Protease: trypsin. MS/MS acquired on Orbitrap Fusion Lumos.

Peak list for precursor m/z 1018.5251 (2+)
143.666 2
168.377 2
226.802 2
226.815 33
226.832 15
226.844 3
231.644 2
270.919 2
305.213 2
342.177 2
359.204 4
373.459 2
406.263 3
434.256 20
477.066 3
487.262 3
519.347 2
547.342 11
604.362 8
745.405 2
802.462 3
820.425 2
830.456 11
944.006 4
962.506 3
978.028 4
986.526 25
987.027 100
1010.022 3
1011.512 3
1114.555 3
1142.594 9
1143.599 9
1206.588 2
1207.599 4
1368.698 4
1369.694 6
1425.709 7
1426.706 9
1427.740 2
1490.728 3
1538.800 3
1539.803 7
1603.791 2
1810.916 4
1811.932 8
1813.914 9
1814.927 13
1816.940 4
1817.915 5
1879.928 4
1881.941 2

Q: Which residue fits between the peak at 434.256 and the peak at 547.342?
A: The observed gap, 113.086, agrees with the residue mass of leucine or isoleucine (L/I), 113.084.

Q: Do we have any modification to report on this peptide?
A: Yes, a TMTpro tag on the N-terminus and oxidation on M7.

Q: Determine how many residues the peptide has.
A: Residues: 16.

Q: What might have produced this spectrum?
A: (tmtpro)-ELGPEPM(ox)AAAYVQPSR 0.99

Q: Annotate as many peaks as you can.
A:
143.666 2 ?
168.377 2 ?
226.802 2 ?
226.815 33 ?
226.832 15 ?
226.844 3 ?
231.644 2 ?
270.919 2 ?
305.213 2 tag ion
342.177 2 y3-NH3
359.204 4 y3
373.459 2 ?
406.263 3 a1
434.256 20 b1
477.066 3 ?
487.262 3 y4
519.347 2 a2
547.342 11 b2
604.362 8 b3
745.405 2 ?
802.462 3 a5
820.425 2 y7
830.456 11 b5
944.006 4 ?
962.506 3 y9
978.028 4 ?
986.526 25 precursor-CH4SO²⁺
987.027 100 ?
1010.022 3 precursor-NH3²⁺
1011.512 3 ?
1114.555 3 ?
1142.594 9 y11-CH4SO
1143.599 9 y11-CH4SO 13C
1206.588 2 y11
1207.599 4 ?
1368.698 4 y13-CH4SO
1369.694 6 y13-CH4SO 13C
1425.709 7 y14-CH4SO
1426.706 9 y14-CH4SO 13C
1427.740 2 ?
1490.728 3 ?
1538.800 3 y15-CH4SO
1539.803 7 ?
1603.791 2 ?
1810.916 4 ?
1811.932 8 ?
1813.914 9 ?
1814.927 13 ?
1816.940 4 ?
1817.915 5 ?
1879.928 4 ?
1881.941 2 ?

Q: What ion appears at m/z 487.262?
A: m/z 487.262 is labelled y4, which refers to the last 4 residues (QPSR), charge 1+.

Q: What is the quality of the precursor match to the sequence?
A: The error is -0.6 ppm relative to the theoretical m/z of 1018.5257.

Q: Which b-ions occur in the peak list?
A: b1, b2, b3 and b5.